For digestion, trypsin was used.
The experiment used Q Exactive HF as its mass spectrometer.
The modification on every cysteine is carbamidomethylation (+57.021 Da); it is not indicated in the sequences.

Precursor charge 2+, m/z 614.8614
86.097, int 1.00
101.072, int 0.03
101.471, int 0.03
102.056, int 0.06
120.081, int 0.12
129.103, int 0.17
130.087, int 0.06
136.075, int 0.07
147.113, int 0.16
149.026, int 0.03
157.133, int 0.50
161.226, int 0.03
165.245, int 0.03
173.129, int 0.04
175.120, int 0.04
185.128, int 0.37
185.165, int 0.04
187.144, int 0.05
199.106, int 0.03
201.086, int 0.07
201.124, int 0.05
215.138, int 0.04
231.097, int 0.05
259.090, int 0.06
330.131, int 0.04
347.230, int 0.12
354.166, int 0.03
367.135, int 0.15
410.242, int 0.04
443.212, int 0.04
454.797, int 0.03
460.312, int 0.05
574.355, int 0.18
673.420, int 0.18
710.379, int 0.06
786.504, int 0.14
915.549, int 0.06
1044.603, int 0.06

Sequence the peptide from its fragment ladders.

For the precursor at m/z 614.8614 in charge state 2+, the neutral mass is 1227.708 Da.

y ladder, read from the C-terminal end, beginning with water plus a proton (19.018):
y1 147.113: +128.095 = K
y3 347.230: +200.117 = perhaps L/I + S, or T + V (order unknown)
y4 460.312: +113.082 = L/I
y5 574.355: +114.043 = N
y6 673.420: +99.065 = V
y7 786.504: +113.084 = L/I
y8 915.549: +129.045 = E
y9 1044.603: +129.054 = E
Final y -> MH+: 184.11 = perhaps A + L/I (order unknown)

b ions: N-terminus first, starting mass one proton (1.007):
b2 185.128: +184.121 = perhaps A + L/I (order unknown)
b4 443.212: +258.084 = maybe E + E

These steps get as far as [184.121 Da]EELVNL[200.117 Da]K, leaving the gaps open. L = Leu or Ile.

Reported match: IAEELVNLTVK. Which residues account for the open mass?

184.121 Da is IA, whose residues add up to 184.121.
200.117 Da is TV, whose residues add up to 200.116.
Total: 1227.707 Da calculated, 1227.708 Da from the precursor.

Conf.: 99%
Labelled peaks:
| m/z | ion |
|---|---|
| 86.097 | imm(L/I) |
| 157.133 | a2 |
| 185.128 | b2 |
| 574.355 | y5 |
| 673.420 | y6 |
| 129.103 | y1-H2O |
| 147.113 | y1 |
| 786.504 | y7 |
| 347.230 | y3 |
| 201.086 | internal AE |
| 102.056 | imm(E) |
| 1044.603 | y9 |
| 915.549 | y8 |
| 259.090 | internal EE |
| 130.087 | y1-NH3 |
| 201.124 | internal TV |
| 187.144 | internal LT-CO |
| 460.312 | y4 |
| 231.097 | internal EE-CO |
| 443.212 | b4 |
| 330.131 | internal AEE |
| 173.129 | internal TV-CO |
| 215.138 | internal LT |